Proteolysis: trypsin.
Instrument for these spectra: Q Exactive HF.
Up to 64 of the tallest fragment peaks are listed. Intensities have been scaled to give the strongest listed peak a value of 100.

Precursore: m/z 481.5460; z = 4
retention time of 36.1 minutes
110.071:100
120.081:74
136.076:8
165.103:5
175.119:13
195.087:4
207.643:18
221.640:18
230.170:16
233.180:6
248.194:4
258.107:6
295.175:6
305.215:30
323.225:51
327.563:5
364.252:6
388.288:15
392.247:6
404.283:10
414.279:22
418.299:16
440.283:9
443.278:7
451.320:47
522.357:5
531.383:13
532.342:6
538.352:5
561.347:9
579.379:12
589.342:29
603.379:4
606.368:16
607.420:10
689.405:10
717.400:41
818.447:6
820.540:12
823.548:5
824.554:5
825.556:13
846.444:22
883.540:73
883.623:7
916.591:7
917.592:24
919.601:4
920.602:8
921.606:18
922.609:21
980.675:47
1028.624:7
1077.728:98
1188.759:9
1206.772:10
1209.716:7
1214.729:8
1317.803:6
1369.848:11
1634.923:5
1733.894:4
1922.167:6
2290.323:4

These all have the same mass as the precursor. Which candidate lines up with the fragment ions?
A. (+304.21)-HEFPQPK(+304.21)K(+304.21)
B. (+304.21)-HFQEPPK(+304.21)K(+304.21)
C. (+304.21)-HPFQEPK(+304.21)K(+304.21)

B, that is, (+304.21)-HFQEPPK(+304.21)K(+304.21). Ion matches (b and y): 5 for A, 11 for B and 5 for C.

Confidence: 0.99
Matched peaks: 110.071 [immonium H] | 120.081 [immonium F] | 221.640 [b1^2] | 258.107 [int. QE] | 295.175 [b2^2] | 305.215 [tag ion] | 327.563 [y3^3] | 414.279 [a1] | 451.320 [y1] | 561.347 [a2] | 589.342 [b2] | 689.405 [a3] | 717.400 [b3] | 818.447 [a4] | 846.444 [b4] | 883.623 [y2] | 980.675 [y3] | 1077.728 [y4] | 1188.759 [y5-H2O] | 1206.772 [y5] | 1317.803 [y6-NH3]